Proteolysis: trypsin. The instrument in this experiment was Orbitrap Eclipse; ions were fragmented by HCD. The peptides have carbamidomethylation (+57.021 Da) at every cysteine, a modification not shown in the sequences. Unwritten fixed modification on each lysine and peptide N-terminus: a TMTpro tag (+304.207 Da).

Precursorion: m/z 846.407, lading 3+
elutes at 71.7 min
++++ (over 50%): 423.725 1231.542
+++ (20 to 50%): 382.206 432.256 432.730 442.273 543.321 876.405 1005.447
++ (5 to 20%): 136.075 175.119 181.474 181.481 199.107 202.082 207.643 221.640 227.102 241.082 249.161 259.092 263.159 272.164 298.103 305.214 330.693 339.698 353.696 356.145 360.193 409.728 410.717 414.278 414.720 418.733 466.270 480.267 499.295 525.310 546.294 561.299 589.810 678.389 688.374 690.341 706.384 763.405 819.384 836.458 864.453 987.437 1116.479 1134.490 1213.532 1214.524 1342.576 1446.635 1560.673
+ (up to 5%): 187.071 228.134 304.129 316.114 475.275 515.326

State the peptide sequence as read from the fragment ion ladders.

Since the precursor at m/z 846.407 has charge 3+, its neutral mass is 2536.199 Da.

For the y series, read from the C-terminus and start from water plus a proton (19.018):
y1 175.119: +156.101 = R
y(n) 432.256: +257.137 = tentatively R + T, order unknown
y(n) 561.299: +129.043 = E
y(n) 690.341: +129.042 = E
y(n) 819.384: +129.043 = E
y(n) 876.405: +57.021 = G
y(n) 1005.447: +129.042 = E
y(n) 1134.490: +129.043 = E
y(n) 1231.542: +97.052 = P
y(n) 1446.635: +215.093 = tentatively N + T, or Q + S, order unknown
y(n) 1560.673: +114.038 = N
From the last y ion to the intact peptide (MH+): 976.53 = a gap, not read here

With a proton (1.007) as the starting point, the b ladder from the N-terminus reads:
b1 442.273: +441.266 = H with the terminal +304.21
b2 543.321: +101.048 = T
b3 706.384: +163.063 = Y
b4 763.405: +57.021 = G
b5 864.453: +101.048 = T

Given the precursor mass, the b ion at 864.453 and the y ion at 1560.673 break bonds that are 113.09 apart: L/I

From these steps alone: HTYGTLN[gap 215.093]PEEGEEE[gap 257.137]R. I and L are not distinguished.

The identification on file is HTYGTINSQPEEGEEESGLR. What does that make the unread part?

215.093 Da is SQ, whose residues add up to 215.091.
257.137 Da is SGL, whose residues add up to 257.138.
The whole peptide comes to 2536.200 Da, against 2536.199 measured.

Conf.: 0.99
Annotation: 1231.542 [y11], 423.725 [b5-H2O++], 442.273 [b1], 876.405 [y8], 543.321 [b2], 1005.447 [y9], 382.206 [b4++], 432.256 [y4], 432.730 [b5++], 1134.490 [y10], 864.453 [b5], 175.119 [y1], 414.278 [a1], 272.164 [b2++], 561.299 [y5], 690.341 [y6], 763.405 [b4], 227.102 [int PE], 199.107 [int PE-CO], 136.075 [imm. Y], 706.384 [b3], 221.640 [b1++], 1342.576 [y12-NH3], 987.437 [y9-H2O], 525.310 [b2-H2O], 353.696 [b3++], 356.145 [int PEE], 263.159 [b2-H2O++], 1214.524 [y11-NH3], 1116.479 [y10-H2O], 305.214 [intact tag], 546.294 [b7++], 1446.635 [y13], 819.384 [y7], 688.374 [b3-H2O], 259.092 [int EE], 1560.673 [y14], 678.389 [a3], 1213.532 [y11-H2O], 589.810 [b8++], 202.082 [int NS], 480.267 [b6-H2O++], 241.082 [int EE-H2O], 298.103 [int EEG-H2O], 836.458 [a5], 228.134 [int IN], 187.071 [int EG], 316.114 [int EEG], 515.326 [a2]